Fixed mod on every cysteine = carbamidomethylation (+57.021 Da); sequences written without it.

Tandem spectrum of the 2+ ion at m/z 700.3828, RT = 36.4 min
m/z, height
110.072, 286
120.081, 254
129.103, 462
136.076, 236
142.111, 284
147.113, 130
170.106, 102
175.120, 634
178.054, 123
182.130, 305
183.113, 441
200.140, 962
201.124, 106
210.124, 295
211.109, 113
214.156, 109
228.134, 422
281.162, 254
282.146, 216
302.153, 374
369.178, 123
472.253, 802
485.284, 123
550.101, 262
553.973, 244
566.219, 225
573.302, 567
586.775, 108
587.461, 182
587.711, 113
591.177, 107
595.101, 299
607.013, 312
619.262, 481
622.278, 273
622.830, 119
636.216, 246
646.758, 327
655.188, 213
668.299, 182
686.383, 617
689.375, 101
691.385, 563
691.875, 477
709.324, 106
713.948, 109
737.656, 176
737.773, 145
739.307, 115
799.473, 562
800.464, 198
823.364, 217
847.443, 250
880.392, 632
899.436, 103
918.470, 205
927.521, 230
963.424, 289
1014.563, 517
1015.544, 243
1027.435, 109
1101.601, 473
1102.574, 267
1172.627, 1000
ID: QVASSQLLTPAER, 99%
Modifications: none
Monoisotopic mass: 1398.7467 Da
Matched intensity: 46%
Bonds covered: 9 of 12
Measured neutral mass: 1398.751 Da
Residues the ladder does not order: Q1-V2, P10-E12
Explained peaks: 175.12 = y1 | 200.14 = a2 | 210.12 = b2-H2O | 211.11 = b2-NH3 | 228.13 = b2 | 281.16 = b3-H2O | 282.15 = b3-NH3 | 369.18 = b4-NH3 | 472.25 = y4 | 573.30 = y5 | 686.38 = y6 | 691.39 = p-H2O++ | 691.88 = p-NH3++ | 799.47 = y7 | 927.52 = y8 | 1014.56 = y9 | 1101.60 = y10 | 1172.63 = y11

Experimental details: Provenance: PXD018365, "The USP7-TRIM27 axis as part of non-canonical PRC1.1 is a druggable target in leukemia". In terms of species, the sample is from Homo sapiens. Sample conditions: strain: K562; genotype: expressing GFP-RING1B; treatment: vehicle (DMSO); extract: GFP-Trap pull-down. Peptides were produced with trypsin as the protease. Measured on Q Exactive (HCD).